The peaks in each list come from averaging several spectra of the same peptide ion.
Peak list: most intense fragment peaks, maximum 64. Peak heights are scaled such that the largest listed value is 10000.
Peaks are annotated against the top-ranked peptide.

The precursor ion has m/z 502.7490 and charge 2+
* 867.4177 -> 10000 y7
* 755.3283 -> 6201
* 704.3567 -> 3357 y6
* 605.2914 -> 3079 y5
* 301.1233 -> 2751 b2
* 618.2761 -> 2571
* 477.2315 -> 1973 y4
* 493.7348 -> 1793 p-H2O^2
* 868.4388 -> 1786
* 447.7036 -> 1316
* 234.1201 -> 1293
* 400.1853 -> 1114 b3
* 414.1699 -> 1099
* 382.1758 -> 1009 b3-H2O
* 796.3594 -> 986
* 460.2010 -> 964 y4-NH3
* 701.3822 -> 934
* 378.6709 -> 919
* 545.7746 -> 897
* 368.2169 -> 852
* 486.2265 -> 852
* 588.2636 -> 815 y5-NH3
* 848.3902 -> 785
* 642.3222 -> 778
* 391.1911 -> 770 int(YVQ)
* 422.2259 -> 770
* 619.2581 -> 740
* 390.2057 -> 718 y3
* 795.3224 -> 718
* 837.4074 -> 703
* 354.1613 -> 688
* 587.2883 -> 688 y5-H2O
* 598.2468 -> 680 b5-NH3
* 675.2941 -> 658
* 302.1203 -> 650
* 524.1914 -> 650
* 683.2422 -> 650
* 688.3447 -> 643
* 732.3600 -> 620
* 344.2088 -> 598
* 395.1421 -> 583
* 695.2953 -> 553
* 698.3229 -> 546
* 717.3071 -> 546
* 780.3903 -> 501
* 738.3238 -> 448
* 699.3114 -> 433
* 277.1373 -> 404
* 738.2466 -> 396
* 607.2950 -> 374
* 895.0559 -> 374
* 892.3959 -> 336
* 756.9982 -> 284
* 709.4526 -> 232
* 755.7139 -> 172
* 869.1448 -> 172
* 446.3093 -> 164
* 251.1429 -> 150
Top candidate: HYVQSSQR [high, 99%]
Theoretical neutral mass: 1003.4835 Da | Explained intensity: 45% | Bond coverage: 5 of 7

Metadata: The specimen is from Zea mays. Dissociation method: CID.